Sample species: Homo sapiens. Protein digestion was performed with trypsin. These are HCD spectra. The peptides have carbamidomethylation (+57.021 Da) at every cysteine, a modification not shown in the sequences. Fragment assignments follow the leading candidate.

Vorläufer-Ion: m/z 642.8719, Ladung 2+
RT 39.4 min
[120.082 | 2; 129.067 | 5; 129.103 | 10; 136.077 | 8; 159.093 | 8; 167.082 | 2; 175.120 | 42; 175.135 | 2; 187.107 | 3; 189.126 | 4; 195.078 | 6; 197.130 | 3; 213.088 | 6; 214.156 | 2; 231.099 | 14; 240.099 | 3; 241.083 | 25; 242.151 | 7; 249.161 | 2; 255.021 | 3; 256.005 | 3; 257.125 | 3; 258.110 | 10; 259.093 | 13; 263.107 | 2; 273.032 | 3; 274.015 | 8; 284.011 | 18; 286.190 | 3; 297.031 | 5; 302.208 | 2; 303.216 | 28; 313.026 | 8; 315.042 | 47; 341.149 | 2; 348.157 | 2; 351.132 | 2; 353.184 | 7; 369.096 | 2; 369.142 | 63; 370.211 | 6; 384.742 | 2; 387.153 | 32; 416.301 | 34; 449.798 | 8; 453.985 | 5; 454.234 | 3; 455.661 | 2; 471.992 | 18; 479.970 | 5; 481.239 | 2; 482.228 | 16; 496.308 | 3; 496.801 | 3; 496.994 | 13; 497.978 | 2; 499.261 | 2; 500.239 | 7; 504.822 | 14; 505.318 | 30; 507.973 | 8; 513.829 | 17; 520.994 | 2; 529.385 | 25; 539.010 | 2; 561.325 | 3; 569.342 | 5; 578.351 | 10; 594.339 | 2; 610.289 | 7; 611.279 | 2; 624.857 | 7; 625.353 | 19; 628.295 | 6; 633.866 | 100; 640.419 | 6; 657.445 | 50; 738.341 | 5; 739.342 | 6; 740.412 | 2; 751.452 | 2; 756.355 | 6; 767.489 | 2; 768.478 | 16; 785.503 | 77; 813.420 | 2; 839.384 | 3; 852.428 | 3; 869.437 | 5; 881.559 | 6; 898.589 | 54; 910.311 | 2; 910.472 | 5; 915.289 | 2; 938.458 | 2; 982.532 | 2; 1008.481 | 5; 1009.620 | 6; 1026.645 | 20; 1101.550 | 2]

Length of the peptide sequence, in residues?
10 amino acid residues.

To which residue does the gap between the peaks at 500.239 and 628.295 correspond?
The residue matching the gap of 128.056 is glutamine (Q), residue mass 128.059.

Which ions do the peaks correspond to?
175.120 y1+, 214.156 internal QL-CO, 231.099 a2+, 240.099 internal EQ-H2O, 241.083 b2-H2O+, 242.151 internal QL, 257.125 internal QQ, 258.110 internal EQ, 259.093 b2+, 286.190 y2-NH3+, 303.216 y2+, 369.142 b3-H2O+, 370.211 internal QLQ, 384.742 y6-NH3++, 387.153 b3+, 416.301 y3+, 449.798 y7++, 482.228 b4-H2O+, 500.239 b4+, 505.318 y8-NH3++, 513.829 y8++, 529.385 y4+, 569.342 y9-H2O++, 578.351 y9++, 610.289 b5-H2O+, 628.295 b5+, 633.866 prec-H2O++, 640.419 y5-NH3+, 657.445 y5+, 738.341 b6-H2O+, 756.355 b6+, 768.478 y6-NH3+, 785.503 y6+, 869.437 b7+, 881.559 y7-NH3+, 898.589 y7+, 982.532 b8+, 1009.620 y8-NH3+, 1026.645 y8+

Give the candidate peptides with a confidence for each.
{"EEQLQQILKR": 0.99}